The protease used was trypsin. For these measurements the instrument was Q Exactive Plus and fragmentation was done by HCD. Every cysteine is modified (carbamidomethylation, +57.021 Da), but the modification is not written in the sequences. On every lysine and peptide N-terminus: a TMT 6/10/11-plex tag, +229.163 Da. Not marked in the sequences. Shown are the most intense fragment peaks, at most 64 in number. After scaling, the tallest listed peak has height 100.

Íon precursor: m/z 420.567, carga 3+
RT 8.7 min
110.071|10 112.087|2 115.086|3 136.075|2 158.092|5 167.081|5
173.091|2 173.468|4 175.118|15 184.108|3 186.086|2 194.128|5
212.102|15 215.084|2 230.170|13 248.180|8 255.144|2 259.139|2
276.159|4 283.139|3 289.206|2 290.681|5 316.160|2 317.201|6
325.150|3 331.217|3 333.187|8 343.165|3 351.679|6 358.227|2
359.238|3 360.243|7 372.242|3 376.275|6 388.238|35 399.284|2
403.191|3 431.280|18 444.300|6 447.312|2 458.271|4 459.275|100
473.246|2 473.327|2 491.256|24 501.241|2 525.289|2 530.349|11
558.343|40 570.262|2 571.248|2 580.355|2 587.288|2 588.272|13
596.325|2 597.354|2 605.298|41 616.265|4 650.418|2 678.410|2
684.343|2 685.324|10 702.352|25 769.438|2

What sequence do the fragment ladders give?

Precursor at m/z 420.567 and 3+, hence neutral mass 1258.679 Da.

y series, read from the C-terminus, beginning at water plus a proton (19.018):
y1 175.118: +156.100 = R
y3 333.187: +158.069 = possibly A + S, or G + T (order not shown)
y5 491.256: +158.069 = possibly A + S, or G + T (order not shown)
y6 605.298: +114.042 = N
y7 702.352: +97.054 = P
From the last y ion up to MH+: 557.33 = residues not identified by this step

Here is the b series, read from the N-terminus and starting from a proton (1.007):
b1 317.201: +316.194 = S with the terminal +229.16
b2 388.238: +71.037 = A
b3 459.275: +71.037 = A
b4 558.343: +99.068 = V
b6 769.438: +211.095 = possibly N + P (order not shown)

The steps fix SAAVPN(158.069 Da)(158.069 Da)R, where a mass stands for residues that they leave open.

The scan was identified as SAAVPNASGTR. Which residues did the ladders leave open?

- AS: calculated 158.069, observed 158.069
- GT: calculated 158.069, observed 158.069
Whole peptide: calculated 1258.683 Da, measured 1258.679.

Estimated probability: 99%
Peak annotations:
| m/z | ion |
|---|---|
| 175.118 | y1 +R |
| 333.187 | y3 +GT |
| 491.256 | y5 +AS |
| 605.298 | y6 +N |
| 702.352 | y7 +P |
| 351.679 | y7(2+) |
| 317.201 | b1 +S |
| 388.238 | b2 +A |
| 459.275 | b3 +A |
| 558.343 | b4 +V |
| 769.438 | b6 +PN |
| 158.092 | y1-NH3 |
| 259.139 | y2-NH3 |
| 316.160 | y3-NH3 |
| 403.191 | y4-NH3 |
| 473.246 | y5-H2O |
| 587.288 | y6-H2O |
| 588.272 | y6-NH3 |
| 684.343 | y7-H2O |
| 685.324 | y7-NH3 |
| 343.165 | y7-NH3(2+) |
| 289.206 | a1 |
| 360.243 | a2 |
| 431.280 | a3 |
| 530.349 | a4 |
| 184.108 | internal PN-CO |
| 186.086 | internal NA |
| 212.102 | internal PN |
| 283.139 | internal PNA |
| 112.087 | imm(R-NH3) |
| 230.170 | whole tag |